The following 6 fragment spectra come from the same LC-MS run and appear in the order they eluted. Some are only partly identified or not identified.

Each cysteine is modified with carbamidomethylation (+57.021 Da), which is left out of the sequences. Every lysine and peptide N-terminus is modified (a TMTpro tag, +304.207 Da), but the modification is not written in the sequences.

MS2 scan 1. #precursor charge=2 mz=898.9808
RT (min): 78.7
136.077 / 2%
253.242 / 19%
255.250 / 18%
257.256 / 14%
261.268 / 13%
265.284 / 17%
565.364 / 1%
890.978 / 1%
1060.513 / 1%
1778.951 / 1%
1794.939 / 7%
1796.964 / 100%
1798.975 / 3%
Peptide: SVYYNEATGGK - 60%
Labelled peaks: 565.364 = y3+, 1060.513 = b6+, 1796.964 = p+, 136.077 = imm. Y

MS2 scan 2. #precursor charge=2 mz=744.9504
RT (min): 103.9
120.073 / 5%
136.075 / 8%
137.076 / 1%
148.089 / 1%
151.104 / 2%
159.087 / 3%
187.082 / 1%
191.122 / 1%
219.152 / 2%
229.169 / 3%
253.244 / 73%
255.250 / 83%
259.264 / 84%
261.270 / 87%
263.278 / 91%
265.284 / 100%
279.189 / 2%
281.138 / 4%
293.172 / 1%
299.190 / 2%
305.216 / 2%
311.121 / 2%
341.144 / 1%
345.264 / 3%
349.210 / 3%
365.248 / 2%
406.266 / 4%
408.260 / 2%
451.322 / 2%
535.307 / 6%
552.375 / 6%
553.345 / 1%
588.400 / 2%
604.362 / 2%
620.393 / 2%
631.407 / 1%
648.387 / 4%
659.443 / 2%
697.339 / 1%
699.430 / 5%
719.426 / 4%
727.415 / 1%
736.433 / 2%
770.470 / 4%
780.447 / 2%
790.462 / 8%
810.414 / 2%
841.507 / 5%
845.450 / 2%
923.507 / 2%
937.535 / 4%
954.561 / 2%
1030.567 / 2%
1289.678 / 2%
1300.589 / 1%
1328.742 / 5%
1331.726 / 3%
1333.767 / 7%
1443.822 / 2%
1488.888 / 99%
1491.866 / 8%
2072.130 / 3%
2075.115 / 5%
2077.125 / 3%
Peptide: TELAAFTK - 90%
Mods: only the fixed ones; Matched intensity: 20%
Labelled peaks: 451.322 = y1+, 552.375 = y2+, 699.430 = y3+, 770.470 = y4+, 841.507 = y5+, 406.266 = b1+, 535.307 = b2+, 648.387 = b3+, 719.426 = b4+, 790.462 = b5+, 937.535 = b6+, 620.393 = a3+, 736.433 = p-NH3++, 1488.888 = p+, 305.216 = whole tag

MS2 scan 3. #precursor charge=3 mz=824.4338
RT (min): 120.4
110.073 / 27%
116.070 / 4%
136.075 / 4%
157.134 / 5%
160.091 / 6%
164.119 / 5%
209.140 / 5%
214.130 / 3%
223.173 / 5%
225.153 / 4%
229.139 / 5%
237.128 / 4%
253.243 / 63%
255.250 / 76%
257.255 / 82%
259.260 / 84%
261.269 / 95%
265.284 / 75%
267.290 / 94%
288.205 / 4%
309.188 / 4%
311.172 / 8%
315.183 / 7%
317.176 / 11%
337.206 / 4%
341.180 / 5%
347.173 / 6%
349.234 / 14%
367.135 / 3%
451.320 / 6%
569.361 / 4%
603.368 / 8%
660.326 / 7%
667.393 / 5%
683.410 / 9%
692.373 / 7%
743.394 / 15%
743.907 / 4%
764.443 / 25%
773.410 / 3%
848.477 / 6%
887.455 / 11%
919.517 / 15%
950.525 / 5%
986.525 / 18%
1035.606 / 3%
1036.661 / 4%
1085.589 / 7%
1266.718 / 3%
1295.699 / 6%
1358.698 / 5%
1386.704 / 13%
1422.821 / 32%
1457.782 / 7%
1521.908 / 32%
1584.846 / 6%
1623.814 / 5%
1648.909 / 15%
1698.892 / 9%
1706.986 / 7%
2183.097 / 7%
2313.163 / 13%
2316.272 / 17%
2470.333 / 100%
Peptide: ALNSASAIGCHVVNIGAEDLR - 85%
Mods: only the fixed ones; Matched intensity: 13%
Labelled peaks: 288.205 = y2+, 660.326 = y6+, 773.410 = y7+, 887.455 = y8+, 986.525 = y9+, 1085.589 = y10+, 1623.814 = y15+, 603.368 = b3+, 848.477 = b6+, 919.517 = b7+, 1386.704 = b11+, 743.394 = b12++, 1584.846 = b13+, 1698.892 = b14+, 110.073 = imm. H

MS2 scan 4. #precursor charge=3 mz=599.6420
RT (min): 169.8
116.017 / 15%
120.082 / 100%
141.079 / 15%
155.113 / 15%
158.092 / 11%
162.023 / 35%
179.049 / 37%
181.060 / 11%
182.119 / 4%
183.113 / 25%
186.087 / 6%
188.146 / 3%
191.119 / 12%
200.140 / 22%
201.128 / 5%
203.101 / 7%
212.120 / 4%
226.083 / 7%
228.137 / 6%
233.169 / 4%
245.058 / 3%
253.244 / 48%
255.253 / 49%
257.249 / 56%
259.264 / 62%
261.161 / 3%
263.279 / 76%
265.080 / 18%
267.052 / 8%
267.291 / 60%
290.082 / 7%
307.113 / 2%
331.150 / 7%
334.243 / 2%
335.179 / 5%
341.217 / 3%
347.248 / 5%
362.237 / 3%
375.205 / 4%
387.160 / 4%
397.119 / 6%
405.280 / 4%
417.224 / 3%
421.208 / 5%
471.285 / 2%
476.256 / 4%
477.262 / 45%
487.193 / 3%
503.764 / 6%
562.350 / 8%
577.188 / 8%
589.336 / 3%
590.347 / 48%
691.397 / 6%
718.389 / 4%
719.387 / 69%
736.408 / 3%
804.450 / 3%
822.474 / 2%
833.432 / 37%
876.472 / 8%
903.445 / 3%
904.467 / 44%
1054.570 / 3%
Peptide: GDLENAFLNLVQC - 99%
Mods: only the fixed ones; Matched intensity: 39%; Taxon: Cricetulus griseus
Labelled peaks: 179.049 = y1+, 307.113 = y2+, 362.237 = b1+, 477.262 = b2+, 590.347 = b3+, 719.387 = b4+, 833.432 = b5+, 904.467 = b6+, 290.082 = y2-NH3+, 334.243 = a1+, 562.350 = a3+, 691.397 = a4+, 876.472 = a6+, 341.217 = int(LNL), 375.205 = int(FLN), 120.082 = imm. F

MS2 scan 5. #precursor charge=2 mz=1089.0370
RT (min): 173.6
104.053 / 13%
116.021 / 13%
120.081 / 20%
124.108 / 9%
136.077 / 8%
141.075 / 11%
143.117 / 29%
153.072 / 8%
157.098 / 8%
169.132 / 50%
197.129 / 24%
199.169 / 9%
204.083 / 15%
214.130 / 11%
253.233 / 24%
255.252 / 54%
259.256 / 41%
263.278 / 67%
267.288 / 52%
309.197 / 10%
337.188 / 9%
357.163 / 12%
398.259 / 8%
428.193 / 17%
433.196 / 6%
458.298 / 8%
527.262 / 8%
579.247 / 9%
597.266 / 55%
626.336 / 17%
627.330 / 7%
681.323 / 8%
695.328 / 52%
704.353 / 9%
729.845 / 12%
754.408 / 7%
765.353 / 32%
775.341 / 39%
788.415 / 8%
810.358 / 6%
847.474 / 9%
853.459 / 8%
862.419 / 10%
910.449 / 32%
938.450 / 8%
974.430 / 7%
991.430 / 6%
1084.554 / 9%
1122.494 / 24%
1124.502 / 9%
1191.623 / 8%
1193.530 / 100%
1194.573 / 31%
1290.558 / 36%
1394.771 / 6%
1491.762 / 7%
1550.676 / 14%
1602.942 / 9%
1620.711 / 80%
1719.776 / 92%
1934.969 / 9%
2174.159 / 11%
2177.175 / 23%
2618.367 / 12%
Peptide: YCFSEMAPVCAVVGGIL - 75%
Labelled peaks: 458.298 = y5+, 862.419 = b4+, 1122.494 = b6+, 1193.530 = b7+, 1290.558 = b8+, 1620.711 = b11+, 1719.776 = b12+, 527.262 = int(PVCAV), 626.336 = int(PVCAVV), 104.053 = imm. M, 120.081 = imm. F, 136.077 = imm. Y

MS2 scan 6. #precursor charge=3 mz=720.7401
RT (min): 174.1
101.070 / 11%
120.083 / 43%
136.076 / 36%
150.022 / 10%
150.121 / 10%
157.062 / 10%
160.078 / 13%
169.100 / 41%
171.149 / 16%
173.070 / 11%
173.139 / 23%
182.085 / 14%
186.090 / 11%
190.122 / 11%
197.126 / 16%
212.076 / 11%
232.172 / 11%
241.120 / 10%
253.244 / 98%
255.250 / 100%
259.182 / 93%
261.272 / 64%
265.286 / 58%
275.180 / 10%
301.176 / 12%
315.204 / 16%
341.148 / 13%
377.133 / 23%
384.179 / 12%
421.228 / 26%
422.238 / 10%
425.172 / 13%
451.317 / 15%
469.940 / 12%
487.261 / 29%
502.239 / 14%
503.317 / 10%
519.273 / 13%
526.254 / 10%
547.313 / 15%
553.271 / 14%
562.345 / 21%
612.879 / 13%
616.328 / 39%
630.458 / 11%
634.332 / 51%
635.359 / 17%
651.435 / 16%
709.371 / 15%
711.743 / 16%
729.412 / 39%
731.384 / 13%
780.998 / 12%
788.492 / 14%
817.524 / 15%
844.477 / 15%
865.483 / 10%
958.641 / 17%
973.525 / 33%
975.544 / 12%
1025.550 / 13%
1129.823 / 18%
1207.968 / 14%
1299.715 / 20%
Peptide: DVDPIELVVFLPALCR - 99%
Mods: only the fixed ones; Matched intensity: 20%
Labelled peaks: 519.273 = y4+, 616.328 = y5+, 729.412 = y6+, 975.544 = y8+, 634.332 = b3+, 731.384 = b4+, 844.477 = b5+, 973.525 = b6+, 502.239 = y4-NH3+, 1299.715 = y11-NH3+, 120.083 = imm. F

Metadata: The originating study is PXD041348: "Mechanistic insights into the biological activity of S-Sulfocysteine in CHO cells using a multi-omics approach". Sampled organism(s): Cricetulus griseus. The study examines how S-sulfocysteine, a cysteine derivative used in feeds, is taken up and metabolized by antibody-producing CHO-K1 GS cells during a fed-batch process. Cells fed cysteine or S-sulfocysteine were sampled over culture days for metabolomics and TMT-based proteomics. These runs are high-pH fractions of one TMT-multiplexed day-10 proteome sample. Experimental condition: run type: fraction series; strain: CHO-K1 GS; material: cells; extract: tryptic peptides, high pH reversed-phase fraction; fraction: fraction 3. Digestion was done with trypsin. The mass spectrometer was timsTOF Pro.